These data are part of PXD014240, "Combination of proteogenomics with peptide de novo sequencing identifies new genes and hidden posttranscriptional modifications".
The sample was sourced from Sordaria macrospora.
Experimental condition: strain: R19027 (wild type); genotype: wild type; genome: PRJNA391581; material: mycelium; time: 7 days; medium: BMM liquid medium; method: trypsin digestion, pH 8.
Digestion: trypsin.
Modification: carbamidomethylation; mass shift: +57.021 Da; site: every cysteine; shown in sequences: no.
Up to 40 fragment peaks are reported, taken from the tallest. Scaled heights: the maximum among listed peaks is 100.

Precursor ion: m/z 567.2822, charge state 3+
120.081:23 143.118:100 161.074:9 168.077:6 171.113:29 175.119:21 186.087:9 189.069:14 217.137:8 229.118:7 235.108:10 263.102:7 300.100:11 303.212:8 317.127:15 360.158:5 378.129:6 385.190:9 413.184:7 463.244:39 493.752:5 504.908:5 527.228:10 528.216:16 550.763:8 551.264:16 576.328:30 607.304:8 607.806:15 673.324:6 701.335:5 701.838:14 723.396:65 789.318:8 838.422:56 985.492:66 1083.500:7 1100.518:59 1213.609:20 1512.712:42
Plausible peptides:
1) AVQGMLDFDFICKR: high, 99%
Calculated mass: 1698.8222 Da
Bonds covered: 11 of 13
Organism: Sordaria macrospora
Order taken from the database: A1-V2, G4-M5
What each peak is:
120.081 23 F immonium
143.118 100 a2
161.074 9 int GM-CO
168.077 6 none
171.113 29 b2
175.119 21 y1
186.087 9 int QG
189.069 14 int GM
217.137 8 none
229.118 7 int LD
235.108 10 int DF-CO
263.102 7 int DF
300.100 11 none
303.212 8 y2
317.127 15 int QGM
360.158 5 int MLD
378.129 6 int DFD
385.190 9 none
413.184 7 none
463.244 39 y3
493.752 5 none
504.908 5 none
527.228 10 none
528.216 16 none
550.763 8 y8²⁺
551.264 16 none
576.328 30 y4
607.304 8 y9²⁺
607.806 15 none
673.324 6 none
701.335 5 y11²⁺
701.838 14 none
723.396 65 y5
789.318 8 none
838.422 56 y6
985.492 66 y7
1083.500 7 y8-NH3
1100.518 59 y8
1213.609 20 y9
1512.712 42 none